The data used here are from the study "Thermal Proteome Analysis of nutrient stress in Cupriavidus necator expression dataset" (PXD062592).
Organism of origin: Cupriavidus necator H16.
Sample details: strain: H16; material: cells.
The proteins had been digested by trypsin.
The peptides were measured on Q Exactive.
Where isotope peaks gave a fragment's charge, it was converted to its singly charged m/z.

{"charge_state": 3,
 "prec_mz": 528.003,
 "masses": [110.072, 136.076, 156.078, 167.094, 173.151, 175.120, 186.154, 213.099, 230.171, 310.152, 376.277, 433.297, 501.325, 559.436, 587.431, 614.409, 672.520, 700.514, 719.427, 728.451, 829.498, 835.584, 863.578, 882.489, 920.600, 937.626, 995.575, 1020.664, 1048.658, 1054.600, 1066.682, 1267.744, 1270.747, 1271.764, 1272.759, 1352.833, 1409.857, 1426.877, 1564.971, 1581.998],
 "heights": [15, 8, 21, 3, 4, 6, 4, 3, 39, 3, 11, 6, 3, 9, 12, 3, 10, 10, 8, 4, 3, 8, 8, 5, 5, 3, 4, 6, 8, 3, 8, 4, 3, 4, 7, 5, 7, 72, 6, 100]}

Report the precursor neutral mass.
Using (m/z − 1.00728) × 3, the mass is 1580.987 Da.

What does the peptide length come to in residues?
8 residues.

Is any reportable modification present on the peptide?
Yes. Mods: a TMT 6/10/11-plex tag on the N-terminus, a TMT 6/10/11-plex tag on K1 and a TMT 6/10/11-plex tag on K8.

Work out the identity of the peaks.
y1 376.277; y2 433.297; y5 719.427; y6 882.489; y7 995.575; b1 587.431; b2 700.514; b3 863.578; b4 920.600; b5 1048.658; a1 559.436; a2 672.520; a3 835.584; a5 1020.664; prec 1581.998; imm. Y 136.076; whole tag 230.171

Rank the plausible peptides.
[+229.1629]-K[+229.1629]LYGQTGK[+229.1629] (very high)

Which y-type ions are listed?
y1, y2, y5, y6 and y7.

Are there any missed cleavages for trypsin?
1 skipped, after K1.